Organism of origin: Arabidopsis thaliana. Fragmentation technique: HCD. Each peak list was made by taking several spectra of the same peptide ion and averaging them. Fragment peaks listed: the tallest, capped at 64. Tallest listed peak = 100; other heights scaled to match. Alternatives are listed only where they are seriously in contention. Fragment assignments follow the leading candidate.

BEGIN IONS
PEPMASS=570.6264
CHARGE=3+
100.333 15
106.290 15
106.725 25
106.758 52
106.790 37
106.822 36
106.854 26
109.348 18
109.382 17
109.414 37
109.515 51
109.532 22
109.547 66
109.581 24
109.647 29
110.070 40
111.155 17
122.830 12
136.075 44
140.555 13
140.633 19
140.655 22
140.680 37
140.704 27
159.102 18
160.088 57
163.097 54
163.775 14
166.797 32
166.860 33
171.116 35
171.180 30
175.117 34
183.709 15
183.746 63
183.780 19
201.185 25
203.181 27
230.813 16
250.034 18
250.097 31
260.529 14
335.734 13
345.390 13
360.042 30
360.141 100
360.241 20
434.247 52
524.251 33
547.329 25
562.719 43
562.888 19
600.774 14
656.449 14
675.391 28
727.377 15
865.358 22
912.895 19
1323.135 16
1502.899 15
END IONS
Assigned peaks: y1 at 175.117 | y4 at 524.251 | y7 at 865.358 | b1 at 434.247 | b2 at 547.329 | b3 at 675.391 | imm Y at 136.075
Best match: (itraq8)-EIQAVPEDEGYR
Posterior probability: 90%
Other contenders: none in contention
Formula: C67[13C]7H116N19[15N]O26 | Share of listed intensity explained: 14% | Bond coverage: 6 of 11 | Taxon: Arabidopsis thaliana